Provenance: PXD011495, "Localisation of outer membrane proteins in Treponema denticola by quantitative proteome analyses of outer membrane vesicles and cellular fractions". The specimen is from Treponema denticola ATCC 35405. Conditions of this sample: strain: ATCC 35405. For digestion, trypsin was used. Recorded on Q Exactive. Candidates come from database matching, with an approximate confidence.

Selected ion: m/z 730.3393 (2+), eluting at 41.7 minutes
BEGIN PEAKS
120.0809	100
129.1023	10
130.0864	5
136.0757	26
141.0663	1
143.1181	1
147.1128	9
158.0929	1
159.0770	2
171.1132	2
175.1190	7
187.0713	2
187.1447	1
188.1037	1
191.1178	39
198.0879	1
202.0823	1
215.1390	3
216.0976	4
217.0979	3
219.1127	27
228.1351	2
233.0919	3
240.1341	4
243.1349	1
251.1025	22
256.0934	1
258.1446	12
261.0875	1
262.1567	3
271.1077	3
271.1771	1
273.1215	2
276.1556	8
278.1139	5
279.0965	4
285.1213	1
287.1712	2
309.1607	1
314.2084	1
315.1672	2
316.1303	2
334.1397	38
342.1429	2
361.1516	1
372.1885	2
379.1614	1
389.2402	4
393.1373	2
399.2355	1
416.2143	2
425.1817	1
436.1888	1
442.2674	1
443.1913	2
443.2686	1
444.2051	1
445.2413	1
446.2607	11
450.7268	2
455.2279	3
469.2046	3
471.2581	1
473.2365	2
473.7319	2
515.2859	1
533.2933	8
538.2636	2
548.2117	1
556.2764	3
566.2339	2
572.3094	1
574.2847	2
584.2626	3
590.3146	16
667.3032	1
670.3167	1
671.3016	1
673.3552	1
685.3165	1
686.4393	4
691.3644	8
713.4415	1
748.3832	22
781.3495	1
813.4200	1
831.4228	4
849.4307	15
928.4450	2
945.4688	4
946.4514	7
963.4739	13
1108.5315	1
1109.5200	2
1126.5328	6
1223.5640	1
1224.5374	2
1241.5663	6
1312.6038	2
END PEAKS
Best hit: FADYNTGTGSGLEK
Confidence in the match: 99%
Molecular formula: C63H94N16O24
Calculated monoisotopic mass: 1458.6627 Da
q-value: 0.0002
Protein match: Metallo-beta-lactamase family protein (TDE_1078, Q73NS4)
Organism: Treponema denticola
Neutral mass: 1458.664 Da
Residues the ladder does not order: none
What each peak is:
- immonium F, 120.0809
- y1-18, 129.1023
- y1-17, 130.0864
- immonium Y, 136.0757
- TG-18 internal, 141.0663
- GL-28 internal, 143.1181
- y1, 147.1128
- TG internal, 159.0770
- GL internal, 171.1132
- AD internal, 187.0713
- NT-28 internal, 188.1037
- a2, 191.1178
- NT-18 internal, 198.0879
- GSG internal, 202.0823
- LE-28 internal, 215.1390
- NT internal, 216.0976
- b2, 219.1127
- LE internal, 243.1349
- DY-28 internal, 251.1025
- y2-18, 258.1446
- NTG internal, 273.1215
- y2, 276.1556
- YN internal, 278.1139
- DY internal, 279.0965
- GSGL internal, 315.1672
- b3-18, 316.1303
- b3, 334.1397
- YNT-18 internal, 361.1516
- YNT internal, 379.1614
- y3, 389.2402
- DYN internal, 393.1373
- y9-18(2+), 416.2143
- y4, 446.2607
- y10-18(2+), 473.2365
- y10-17(2+), 473.7319
- y5-18, 515.2859
- y5, 533.2933
- y6-18, 572.3094
- y6, 590.3146
- y7-18, 673.3552
- y7, 691.3644
- y8, 748.3832
- y9-18, 831.4228
- y9, 849.4307
- y10-18, 945.4688
- y10-17, 946.4514
- y10, 963.4739
- y11-18, 1108.5315
- y11-17, 1109.5200
- y11, 1126.5328
- y12-18, 1223.5640
- y12-17, 1224.5374
- y12, 1241.5663
- y13, 1312.6038